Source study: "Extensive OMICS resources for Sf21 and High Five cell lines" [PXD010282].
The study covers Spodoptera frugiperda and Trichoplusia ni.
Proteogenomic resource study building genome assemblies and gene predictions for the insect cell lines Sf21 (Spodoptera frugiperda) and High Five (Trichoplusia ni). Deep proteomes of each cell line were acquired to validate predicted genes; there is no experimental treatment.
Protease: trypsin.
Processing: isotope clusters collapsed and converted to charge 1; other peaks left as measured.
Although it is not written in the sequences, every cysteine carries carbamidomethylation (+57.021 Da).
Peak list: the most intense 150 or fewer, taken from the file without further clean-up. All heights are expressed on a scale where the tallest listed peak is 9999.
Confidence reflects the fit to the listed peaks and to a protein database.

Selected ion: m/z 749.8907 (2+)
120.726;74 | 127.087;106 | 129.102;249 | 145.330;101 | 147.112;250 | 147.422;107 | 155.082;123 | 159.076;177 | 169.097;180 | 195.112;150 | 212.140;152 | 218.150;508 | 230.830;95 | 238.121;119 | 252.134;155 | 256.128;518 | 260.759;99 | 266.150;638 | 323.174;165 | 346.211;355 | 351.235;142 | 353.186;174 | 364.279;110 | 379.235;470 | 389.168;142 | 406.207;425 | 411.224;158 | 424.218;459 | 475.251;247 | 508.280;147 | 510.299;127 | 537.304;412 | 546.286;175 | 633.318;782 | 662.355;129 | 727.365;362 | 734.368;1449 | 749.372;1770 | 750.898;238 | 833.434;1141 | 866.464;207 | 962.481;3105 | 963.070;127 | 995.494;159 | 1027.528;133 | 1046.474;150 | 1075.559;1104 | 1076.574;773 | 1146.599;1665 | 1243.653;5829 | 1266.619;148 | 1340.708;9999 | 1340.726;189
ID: TGPPAIEVTSAEQAK
Estimated probability: 0.99
Chemical formula: C64H107N17O24; Precursor error: -0.4 ppm; Bond coverage: 13 of 14; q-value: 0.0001; From protein: Protein disulfide-isomerase (LOC113501048, A0A7E5WAY7); Protein positions: 130-144; Species: Trichoplusia ni; Observed mass: 1497.767 Da; Order not shown by the fragments: T1-G2
Peak identities: GP-CO internal 127.087 | y(1)-H2O 129.102 | y(1) 147.112 | GP internal 155.082 | b(2) 159.076 | PA internal 169.097 | PP internal 195.112 | y(2) 218.150 | b(3)-H2O 238.121 | GPP internal 252.134 | b(3) 256.128 | PPA internal 266.150 | GPPA internal 323.174 | y(3) 346.211 | b(4) 353.186 | PPAI internal 379.235 | TSAE internal 389.168 | b(5)-H2O 406.207 | PAIE internal 411.224 | b(5) 424.218 | y(4) 475.251 | PPAIE internal 508.280 | b(6) 537.304 | y(5) 546.286 | y(6) 633.318 | y(7) 734.368 | y(8) 833.434 | b(9) 866.464 | y(9) 962.481 | y(10) 1075.559 | y(11) 1146.599 | y(12) 1243.653 | y(13) 1340.708